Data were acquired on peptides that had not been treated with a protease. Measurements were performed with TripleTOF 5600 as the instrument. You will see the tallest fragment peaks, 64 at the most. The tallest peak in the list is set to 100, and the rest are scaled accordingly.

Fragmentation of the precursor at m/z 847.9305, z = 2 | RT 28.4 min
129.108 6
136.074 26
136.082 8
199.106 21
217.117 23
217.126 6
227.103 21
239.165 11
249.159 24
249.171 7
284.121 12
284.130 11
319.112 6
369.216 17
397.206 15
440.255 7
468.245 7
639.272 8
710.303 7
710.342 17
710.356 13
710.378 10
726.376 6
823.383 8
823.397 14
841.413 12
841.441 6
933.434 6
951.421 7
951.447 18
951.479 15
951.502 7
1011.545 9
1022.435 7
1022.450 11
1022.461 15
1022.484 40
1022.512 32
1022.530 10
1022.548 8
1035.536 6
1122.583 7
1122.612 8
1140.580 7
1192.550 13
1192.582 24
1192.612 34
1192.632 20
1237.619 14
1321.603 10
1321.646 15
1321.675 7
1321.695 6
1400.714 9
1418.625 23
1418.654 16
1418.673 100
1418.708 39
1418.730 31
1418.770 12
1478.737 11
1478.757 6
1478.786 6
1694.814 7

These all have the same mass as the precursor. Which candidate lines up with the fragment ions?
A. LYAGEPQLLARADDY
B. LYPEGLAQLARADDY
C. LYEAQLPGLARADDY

B.

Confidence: 99%
Fragment annotation: 136.074 (imm. Y); 249.159 (a2); 284.121 (PEG internal); 397.206 (PEGL internal); 468.245 (PEGLA internal); 639.272 (y5); 710.303 (y6); 726.376 (b7-H2O); 823.397 (y7); 933.434 (y8-H2O); 951.447 (y8); 1022.484 (y9); 1192.582 (y11); 1321.646 (y12); 1418.708 (y13)